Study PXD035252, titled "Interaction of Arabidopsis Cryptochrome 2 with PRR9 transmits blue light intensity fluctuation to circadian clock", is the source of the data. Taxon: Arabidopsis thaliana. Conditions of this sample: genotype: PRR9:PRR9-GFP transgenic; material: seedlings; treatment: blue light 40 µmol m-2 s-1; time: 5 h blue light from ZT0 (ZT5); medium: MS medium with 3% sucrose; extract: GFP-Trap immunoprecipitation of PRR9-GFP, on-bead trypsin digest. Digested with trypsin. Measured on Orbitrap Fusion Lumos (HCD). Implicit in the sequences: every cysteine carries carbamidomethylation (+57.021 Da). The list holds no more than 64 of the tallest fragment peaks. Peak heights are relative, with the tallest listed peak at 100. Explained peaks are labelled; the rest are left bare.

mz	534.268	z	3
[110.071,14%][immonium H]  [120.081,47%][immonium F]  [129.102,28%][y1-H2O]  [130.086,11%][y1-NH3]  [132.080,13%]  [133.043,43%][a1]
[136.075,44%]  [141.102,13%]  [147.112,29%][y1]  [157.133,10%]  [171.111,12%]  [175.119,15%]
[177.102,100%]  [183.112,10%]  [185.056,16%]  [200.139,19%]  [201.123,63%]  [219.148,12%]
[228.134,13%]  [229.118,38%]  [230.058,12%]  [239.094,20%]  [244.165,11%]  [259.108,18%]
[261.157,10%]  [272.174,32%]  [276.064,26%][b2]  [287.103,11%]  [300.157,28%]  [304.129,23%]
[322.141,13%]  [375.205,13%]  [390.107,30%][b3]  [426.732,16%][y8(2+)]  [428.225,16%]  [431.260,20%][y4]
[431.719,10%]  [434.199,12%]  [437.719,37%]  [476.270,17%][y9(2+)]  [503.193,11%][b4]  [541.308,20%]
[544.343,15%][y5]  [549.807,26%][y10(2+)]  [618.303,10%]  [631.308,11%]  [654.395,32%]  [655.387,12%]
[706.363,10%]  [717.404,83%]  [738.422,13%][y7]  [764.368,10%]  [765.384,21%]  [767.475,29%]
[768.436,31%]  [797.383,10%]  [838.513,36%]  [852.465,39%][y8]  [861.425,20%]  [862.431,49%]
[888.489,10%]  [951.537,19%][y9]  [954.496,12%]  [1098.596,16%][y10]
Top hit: CDNIFVNGHLGQVK (almost certain)
Modified residues: only the fixed ones | Molecular formula: C69H109N21O21S | Calculated mass: 1599.7828 Da | Explained intensity: 29% | Bonds covered: 9 of 13 | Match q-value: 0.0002 | Observed mass: 1599.782 Da | Residues the ladder does not order: C1-D2, G8-H9, G11-V13